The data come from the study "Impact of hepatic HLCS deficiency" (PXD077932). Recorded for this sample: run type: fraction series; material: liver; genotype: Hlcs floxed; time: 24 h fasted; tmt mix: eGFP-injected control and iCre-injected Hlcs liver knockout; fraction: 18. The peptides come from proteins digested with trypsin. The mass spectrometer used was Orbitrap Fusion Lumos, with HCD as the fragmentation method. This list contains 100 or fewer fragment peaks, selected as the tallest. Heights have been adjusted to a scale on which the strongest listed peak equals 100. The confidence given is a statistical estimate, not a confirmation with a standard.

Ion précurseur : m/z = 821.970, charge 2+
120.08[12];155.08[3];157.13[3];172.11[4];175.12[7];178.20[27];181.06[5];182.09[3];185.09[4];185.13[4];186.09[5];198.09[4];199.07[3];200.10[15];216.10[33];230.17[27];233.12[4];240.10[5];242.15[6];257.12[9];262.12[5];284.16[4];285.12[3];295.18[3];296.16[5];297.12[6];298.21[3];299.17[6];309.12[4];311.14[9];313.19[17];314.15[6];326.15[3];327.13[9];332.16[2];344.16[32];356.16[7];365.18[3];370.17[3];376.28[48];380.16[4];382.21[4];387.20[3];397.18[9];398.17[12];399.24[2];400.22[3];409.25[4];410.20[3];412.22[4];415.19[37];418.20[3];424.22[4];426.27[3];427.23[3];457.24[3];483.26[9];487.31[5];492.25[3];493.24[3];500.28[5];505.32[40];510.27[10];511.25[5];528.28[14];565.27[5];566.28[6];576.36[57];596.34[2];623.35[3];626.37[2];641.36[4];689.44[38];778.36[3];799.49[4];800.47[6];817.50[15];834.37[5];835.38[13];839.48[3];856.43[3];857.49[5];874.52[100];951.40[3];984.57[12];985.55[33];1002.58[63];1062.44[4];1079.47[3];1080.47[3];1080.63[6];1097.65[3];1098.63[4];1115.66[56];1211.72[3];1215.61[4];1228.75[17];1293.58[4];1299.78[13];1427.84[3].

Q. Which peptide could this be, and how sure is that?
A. SQQALLQGQLAEK[TMT6plex]
ID confidence: high
Runners-up: none

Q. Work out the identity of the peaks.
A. 874.52 y6 | 1002.58 y7 | 576.36 y3 | 1115.66 y8 | 376.28 y1 | 505.32 y2 | 689.44 y4 | 415.19 b4 | 985.55 y7-NH3 | 216.10 b2 | 344.16 b3 | 230.17 intact tag | 1228.75 y9 | 313.19 int. QAL | 200.10 int. QA | 817.50 y5 | 528.28 b5 | 1299.78 y10 | 398.17 b4-NH3 | 984.57 y7-H2O | 510.27 b5-H2O | 327.13 b3-NH3 | 397.18 b4-H2O | 257.12 int. QQ | 800.47 y5-NH3 | 242.15 int. LQ | 314.15 int. QGQ | 299.17 int. LQG | 857.49 y6-NH3 | 186.09 int. QG | 500.28 a5 | 511.25 b5-NH3 | 487.31 y2-H2O | 172.11 int. QA-CO | 1098.63 y8-NH3 | 799.49 y5-H2O | 185.13 int. AL | 641.36 b6 | 198.09 b2-H2O | 326.15 b3-H2O | 199.07 b2-NH3 | 623.35 b6-H2O | 426.27 int. QALL | 427.23 int. LQGQ | 1211.72 y9-NH3 | 157.13 int. AL-CO | 1427.84 y11 | 387.20 a4 | 298.21 int. ALL | 1097.65 y8-H2O

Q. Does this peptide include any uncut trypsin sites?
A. No missed sites.

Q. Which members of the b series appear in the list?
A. b2, b3, b4, b5 and b6.